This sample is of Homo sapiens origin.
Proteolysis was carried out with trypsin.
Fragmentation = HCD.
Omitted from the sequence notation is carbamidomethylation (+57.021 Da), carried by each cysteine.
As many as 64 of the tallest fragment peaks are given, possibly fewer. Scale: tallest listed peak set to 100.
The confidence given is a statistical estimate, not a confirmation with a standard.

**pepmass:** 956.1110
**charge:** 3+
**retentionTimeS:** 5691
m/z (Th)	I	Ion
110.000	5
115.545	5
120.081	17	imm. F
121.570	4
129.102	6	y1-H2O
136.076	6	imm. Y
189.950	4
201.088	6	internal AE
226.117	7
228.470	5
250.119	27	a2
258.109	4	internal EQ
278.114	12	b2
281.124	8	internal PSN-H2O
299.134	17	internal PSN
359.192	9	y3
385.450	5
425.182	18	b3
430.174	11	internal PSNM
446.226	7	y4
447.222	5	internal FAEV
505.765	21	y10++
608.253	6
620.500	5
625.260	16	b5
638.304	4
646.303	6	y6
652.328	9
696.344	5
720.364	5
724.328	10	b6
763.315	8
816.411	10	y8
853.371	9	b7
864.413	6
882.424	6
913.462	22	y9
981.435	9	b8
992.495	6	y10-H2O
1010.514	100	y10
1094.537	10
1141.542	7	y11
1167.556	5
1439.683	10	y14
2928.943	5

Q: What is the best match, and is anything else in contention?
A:
1. NYFAEVEQIAFDPSNMPPGIEASPDK, high

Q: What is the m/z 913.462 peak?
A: The peak at m/z 913.462 is the ion y9, which here means the last 9 residues (PGIEASPDK), charge 1+.

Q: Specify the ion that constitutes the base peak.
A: The ion y10 gives the peak at m/z 1010.514; it corresponds to the last 10 residues (PPGIEASPDK), charge 1+.

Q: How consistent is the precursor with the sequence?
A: Calculation gives m/z 956.1129, hence an error of -1.9 ppm.

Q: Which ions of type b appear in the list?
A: b2, b3, b5, b6, b7 and b8.